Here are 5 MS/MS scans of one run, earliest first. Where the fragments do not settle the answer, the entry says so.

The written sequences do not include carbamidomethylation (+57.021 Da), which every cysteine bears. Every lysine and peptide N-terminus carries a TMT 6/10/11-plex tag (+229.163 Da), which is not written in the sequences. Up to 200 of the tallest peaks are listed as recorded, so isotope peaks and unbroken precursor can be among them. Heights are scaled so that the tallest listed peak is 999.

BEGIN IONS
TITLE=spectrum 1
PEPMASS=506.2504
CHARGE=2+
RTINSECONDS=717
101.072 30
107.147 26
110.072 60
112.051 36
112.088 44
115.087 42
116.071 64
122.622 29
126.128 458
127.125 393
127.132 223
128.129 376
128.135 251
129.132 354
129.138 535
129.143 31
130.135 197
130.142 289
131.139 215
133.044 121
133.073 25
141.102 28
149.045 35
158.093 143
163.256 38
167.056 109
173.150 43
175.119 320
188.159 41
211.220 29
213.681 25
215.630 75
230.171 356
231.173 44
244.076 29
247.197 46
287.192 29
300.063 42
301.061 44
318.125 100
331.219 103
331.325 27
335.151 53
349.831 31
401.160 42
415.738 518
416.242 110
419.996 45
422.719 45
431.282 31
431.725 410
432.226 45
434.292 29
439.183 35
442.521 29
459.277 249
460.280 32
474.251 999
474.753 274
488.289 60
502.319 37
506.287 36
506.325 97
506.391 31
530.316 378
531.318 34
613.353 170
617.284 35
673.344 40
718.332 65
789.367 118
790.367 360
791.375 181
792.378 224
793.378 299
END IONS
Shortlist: unknown

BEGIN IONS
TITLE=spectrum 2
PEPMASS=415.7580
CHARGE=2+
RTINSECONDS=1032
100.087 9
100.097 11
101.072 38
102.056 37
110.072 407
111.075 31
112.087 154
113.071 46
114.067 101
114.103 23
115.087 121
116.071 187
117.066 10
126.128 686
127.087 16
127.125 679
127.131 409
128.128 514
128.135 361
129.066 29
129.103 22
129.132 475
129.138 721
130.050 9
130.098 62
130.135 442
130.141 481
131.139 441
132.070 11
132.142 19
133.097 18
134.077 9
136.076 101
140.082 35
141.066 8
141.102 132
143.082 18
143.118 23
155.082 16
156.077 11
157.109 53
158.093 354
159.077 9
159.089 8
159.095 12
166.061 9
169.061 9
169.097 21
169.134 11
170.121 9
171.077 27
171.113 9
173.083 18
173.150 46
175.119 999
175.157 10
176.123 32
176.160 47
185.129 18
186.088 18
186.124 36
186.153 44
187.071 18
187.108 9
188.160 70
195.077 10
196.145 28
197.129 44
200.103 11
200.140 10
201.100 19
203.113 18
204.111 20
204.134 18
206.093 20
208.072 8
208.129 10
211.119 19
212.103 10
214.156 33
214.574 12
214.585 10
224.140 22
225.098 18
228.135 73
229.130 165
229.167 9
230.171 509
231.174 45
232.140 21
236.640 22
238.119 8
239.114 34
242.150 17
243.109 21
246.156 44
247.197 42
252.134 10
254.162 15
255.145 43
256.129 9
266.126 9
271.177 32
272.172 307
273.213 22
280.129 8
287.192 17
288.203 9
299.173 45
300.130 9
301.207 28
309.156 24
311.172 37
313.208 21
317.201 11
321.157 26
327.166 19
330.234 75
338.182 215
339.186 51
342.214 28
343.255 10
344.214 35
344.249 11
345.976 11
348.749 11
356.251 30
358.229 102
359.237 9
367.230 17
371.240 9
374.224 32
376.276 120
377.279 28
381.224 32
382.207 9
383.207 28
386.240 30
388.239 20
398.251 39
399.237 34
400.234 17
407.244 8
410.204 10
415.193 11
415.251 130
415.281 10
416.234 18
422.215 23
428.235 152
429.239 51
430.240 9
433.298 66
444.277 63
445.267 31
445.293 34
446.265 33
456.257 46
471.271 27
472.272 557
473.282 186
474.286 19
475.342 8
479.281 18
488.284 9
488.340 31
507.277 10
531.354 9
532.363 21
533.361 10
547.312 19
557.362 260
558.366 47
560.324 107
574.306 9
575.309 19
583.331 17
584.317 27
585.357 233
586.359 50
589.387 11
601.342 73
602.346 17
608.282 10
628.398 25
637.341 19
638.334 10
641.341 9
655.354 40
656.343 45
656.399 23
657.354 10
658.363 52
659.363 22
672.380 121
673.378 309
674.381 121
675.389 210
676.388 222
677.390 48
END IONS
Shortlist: no peptide assigned

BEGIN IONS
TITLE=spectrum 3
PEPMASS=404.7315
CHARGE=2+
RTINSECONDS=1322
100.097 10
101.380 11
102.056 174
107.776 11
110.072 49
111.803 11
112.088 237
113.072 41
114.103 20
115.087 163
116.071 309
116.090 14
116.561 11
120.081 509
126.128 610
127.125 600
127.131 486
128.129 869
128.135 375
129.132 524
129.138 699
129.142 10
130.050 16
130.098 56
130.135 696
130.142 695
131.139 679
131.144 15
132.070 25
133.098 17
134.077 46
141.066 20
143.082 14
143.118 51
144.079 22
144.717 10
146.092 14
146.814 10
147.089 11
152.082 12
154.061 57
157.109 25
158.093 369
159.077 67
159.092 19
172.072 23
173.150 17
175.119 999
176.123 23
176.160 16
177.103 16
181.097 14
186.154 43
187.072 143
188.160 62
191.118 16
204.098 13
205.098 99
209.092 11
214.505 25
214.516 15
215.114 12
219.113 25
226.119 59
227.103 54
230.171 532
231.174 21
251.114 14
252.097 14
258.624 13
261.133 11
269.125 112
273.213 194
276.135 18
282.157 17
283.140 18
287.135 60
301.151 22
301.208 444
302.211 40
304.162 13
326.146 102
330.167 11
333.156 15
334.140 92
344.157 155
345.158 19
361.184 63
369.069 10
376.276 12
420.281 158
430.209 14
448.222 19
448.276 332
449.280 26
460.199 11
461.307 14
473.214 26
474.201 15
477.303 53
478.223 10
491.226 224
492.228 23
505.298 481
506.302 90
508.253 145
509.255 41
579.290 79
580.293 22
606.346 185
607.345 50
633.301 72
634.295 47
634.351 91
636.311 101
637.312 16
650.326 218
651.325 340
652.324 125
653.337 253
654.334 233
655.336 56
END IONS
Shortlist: no confident match

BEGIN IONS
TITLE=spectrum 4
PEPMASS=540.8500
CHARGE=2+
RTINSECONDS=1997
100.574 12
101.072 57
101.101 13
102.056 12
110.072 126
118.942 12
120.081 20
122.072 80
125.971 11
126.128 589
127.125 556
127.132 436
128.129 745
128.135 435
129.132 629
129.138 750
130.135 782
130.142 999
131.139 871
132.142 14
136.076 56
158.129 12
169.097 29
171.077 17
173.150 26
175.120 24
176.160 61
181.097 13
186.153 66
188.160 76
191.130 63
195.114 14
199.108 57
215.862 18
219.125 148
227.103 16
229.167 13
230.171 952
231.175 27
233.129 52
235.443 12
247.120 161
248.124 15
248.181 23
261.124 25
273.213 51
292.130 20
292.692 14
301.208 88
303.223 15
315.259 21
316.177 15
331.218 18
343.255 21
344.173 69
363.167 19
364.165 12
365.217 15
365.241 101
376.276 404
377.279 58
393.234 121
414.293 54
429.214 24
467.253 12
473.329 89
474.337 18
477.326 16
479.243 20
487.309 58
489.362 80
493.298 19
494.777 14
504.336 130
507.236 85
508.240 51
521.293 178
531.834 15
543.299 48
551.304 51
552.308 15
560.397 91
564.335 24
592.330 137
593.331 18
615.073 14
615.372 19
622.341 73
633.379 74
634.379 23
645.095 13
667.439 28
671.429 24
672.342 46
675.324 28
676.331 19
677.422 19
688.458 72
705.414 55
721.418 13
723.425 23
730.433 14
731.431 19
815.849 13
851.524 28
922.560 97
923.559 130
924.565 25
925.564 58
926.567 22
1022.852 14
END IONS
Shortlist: none found

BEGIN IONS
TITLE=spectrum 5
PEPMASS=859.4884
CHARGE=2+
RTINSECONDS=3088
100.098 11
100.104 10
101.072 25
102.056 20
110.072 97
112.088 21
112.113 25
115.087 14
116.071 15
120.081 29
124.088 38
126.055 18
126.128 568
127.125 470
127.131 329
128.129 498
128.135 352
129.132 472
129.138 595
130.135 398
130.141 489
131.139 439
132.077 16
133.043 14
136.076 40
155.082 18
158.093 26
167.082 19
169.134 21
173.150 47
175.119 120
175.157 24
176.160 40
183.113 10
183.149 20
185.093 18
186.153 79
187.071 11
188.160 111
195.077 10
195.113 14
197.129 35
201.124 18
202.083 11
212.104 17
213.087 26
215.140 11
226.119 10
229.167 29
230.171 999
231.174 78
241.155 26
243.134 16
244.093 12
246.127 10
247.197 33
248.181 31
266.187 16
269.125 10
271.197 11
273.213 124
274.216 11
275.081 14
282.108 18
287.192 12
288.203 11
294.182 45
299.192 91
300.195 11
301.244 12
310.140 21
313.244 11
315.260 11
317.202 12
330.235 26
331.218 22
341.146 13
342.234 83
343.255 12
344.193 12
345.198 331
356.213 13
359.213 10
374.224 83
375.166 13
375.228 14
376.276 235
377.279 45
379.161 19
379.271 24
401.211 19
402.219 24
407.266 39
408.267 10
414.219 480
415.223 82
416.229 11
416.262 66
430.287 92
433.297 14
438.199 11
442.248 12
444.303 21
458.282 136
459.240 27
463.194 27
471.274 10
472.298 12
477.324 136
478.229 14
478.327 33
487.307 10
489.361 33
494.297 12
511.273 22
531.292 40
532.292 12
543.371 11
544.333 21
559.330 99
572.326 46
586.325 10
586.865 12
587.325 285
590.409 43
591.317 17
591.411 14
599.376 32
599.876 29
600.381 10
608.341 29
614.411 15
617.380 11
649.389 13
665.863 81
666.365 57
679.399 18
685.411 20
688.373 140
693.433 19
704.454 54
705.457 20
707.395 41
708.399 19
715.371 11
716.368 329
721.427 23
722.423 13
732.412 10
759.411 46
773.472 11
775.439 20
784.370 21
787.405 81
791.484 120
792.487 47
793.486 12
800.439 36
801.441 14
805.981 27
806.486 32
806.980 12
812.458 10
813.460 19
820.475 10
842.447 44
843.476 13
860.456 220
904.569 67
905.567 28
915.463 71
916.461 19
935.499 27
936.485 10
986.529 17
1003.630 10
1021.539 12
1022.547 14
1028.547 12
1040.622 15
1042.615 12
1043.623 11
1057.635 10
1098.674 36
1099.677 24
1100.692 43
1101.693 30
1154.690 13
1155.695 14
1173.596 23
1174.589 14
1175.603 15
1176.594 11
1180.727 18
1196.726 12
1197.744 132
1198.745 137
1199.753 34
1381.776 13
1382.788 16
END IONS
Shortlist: unknown

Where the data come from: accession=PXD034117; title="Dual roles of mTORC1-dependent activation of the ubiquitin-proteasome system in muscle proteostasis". The specimen is from Mus musculus. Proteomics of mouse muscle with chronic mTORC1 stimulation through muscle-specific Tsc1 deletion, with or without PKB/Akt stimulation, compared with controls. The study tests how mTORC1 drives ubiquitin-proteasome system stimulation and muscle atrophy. Conditions of this sample: material: skeletal muscle. The proteins were cleaved with trypsin. The mass spectrometer used for acquisition was Q Exactive HF.